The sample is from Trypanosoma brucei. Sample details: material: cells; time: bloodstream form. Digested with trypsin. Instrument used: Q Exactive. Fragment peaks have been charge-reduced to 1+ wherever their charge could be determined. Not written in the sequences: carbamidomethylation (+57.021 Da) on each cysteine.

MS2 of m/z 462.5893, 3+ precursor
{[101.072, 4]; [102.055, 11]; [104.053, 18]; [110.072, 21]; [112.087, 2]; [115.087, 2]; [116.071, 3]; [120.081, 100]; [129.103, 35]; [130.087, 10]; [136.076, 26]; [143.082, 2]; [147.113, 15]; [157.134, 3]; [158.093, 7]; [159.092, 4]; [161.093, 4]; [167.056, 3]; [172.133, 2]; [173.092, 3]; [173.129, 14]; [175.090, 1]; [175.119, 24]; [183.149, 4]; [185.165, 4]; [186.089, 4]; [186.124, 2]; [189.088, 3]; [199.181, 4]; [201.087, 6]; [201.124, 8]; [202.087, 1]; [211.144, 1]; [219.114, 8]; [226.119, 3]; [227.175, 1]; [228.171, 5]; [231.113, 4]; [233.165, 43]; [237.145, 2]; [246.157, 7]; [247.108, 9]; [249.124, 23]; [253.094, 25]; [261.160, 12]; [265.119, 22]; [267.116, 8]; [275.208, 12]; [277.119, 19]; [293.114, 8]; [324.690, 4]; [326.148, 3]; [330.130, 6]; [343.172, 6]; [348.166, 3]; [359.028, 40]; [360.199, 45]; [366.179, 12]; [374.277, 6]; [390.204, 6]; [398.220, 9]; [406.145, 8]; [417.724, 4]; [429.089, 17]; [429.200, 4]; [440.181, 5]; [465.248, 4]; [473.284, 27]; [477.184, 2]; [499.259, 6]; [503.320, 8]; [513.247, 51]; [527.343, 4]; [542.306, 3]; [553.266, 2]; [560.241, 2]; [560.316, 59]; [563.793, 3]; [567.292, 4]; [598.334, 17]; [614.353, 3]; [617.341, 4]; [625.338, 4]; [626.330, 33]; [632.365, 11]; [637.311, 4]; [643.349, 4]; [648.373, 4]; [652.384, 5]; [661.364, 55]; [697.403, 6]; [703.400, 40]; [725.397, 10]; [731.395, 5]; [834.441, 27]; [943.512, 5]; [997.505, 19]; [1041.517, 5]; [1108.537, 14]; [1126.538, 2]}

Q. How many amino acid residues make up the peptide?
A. 12 residues.

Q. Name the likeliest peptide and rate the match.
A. {"FIHDIVTSINAR": "very high, 99%"}

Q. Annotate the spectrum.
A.
- y1+, 175.119
- y2+, 246.157
- y3+, 360.199
- y4+, 473.284
- y4++, 237.145
- y5+, 560.316
- y6+, 661.364
- b2+, 261.160
- b3+, 398.220
- b4+, 513.247
- b5+, 626.330
- b6+, 725.397
- y1-NH3+, 158.093
- y3-NH3+, 343.172
- y5-H2O+, 542.306
- y6-H2O+, 643.349
- a2+, 233.165
- a5+, 598.334
- a6+, 697.403
- int. TS-CO, 161.093
- int. VT-CO, 173.129
- int. NA, 186.089
- int. TS, 189.088
- int. VT, 201.124
- int. HD, 253.094
- int. IHD, 366.179
- int. HDIV, 465.248
- imm(H), 110.072
- imm(R-NH3), 112.087
- imm(F), 120.081

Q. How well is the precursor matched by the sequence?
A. Since the calculated m/z is 462.5894, the error works out to -0.2 ppm.

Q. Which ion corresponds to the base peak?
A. The ion observed at m/z 120.081 is imm(F). It represents the immonium ion of phenylalanine.